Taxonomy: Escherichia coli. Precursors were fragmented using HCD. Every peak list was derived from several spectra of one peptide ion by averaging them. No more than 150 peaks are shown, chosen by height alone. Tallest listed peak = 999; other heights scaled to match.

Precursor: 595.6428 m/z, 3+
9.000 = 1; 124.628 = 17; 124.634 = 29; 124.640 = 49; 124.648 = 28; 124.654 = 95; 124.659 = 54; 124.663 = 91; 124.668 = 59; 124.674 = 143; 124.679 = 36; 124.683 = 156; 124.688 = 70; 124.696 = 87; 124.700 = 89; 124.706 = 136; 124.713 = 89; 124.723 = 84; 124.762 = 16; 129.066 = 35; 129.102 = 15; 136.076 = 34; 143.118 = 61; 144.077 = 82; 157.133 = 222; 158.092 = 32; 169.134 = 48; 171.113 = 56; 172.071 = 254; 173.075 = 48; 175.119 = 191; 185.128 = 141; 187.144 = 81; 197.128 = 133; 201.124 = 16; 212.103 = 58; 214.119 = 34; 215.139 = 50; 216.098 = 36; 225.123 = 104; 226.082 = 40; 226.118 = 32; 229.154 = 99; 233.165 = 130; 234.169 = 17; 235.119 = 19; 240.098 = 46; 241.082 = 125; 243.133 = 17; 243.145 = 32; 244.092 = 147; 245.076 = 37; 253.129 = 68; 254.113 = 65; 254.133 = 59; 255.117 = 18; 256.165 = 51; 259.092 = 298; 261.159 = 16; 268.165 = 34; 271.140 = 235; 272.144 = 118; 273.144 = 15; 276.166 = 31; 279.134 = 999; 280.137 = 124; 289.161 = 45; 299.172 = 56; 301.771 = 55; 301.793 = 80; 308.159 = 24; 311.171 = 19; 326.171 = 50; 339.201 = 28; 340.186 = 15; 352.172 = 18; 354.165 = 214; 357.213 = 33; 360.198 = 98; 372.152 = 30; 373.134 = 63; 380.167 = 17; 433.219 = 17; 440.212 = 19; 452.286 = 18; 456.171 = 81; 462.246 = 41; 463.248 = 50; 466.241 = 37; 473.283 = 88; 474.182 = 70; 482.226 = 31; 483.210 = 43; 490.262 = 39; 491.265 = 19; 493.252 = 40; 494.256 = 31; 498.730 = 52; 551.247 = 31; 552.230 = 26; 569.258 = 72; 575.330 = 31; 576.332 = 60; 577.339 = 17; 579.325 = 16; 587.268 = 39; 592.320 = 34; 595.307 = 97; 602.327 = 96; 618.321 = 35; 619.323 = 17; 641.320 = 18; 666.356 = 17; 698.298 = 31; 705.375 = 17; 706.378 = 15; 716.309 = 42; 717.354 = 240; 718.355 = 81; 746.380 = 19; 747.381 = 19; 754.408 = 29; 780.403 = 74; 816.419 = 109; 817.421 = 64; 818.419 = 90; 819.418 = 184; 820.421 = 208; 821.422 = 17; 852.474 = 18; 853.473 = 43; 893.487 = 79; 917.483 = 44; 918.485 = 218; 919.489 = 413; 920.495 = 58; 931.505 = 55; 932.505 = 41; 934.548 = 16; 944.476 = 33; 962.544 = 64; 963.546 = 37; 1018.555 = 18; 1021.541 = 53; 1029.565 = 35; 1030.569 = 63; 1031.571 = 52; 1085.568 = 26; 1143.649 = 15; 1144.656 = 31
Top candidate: ALATLNEQQVDELANR
Assignment confidence: 90%
Could also be: none found
Modified residues: none; Molecular formula: C74H125N23O28; Theoretical neutral mass: 1783.9064 Da; Bonds covered: 11 of 15; Protein: Uncharacterized protein YahJ (yahJ, P77554); Location: 311-326; Organism: Escherichia coli
What each peak is:
717.35 y6
157.13 a2
175.12 y1
185.13 b2
816.42 y7
360.20 y3
602.33 y5
473.28 y4
718.36 y6 isotope
817.42 y7 isotope
256.17 b3
289.16 y2
944.48 y8
357.21 b4
158.09 y1-NH3
339.20 b4-H2O
452.29 b5-H2O